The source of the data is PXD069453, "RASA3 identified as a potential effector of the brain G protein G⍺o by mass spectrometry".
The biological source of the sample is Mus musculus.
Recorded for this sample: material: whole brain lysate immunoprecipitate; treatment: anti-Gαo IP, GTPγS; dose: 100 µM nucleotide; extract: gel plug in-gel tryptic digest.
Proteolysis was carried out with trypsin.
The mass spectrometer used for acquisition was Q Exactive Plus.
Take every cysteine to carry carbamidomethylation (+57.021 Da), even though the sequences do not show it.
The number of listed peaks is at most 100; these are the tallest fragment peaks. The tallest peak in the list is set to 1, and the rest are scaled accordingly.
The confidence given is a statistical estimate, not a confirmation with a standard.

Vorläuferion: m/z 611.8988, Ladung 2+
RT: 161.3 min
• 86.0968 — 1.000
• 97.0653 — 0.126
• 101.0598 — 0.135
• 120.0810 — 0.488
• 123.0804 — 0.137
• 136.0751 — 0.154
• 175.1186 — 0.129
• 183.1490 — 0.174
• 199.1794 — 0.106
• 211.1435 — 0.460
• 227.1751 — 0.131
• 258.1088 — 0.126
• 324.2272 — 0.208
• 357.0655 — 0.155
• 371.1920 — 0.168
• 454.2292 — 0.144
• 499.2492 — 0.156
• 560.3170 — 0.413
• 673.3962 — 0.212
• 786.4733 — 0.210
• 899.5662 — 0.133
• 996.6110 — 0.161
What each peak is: imm. L/I at 86.0968, y1 at 175.1186, internal LP-CO at 183.1490, a2 at 199.1794, internal LP at 211.1435, b2 at 227.1751, b3 at 324.2272, y6 at 560.3170, y7 at 673.3962, y8 at 786.4733, y9 at 899.5662, y10 at 996.6110
Likeliest peptide: LLPLLLGLASGR, probability 0.99
Modified residues: none
Molecular formula: C57H103N15O14
Calculated monoisotopic mass: 1221.7809 Da
Mass error: +1.8 ppm
Backbone bonds with an ion: 6 of 11
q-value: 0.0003
Protein's organism: Mus musculus
Residues whose order the peaks leave open: G7-G11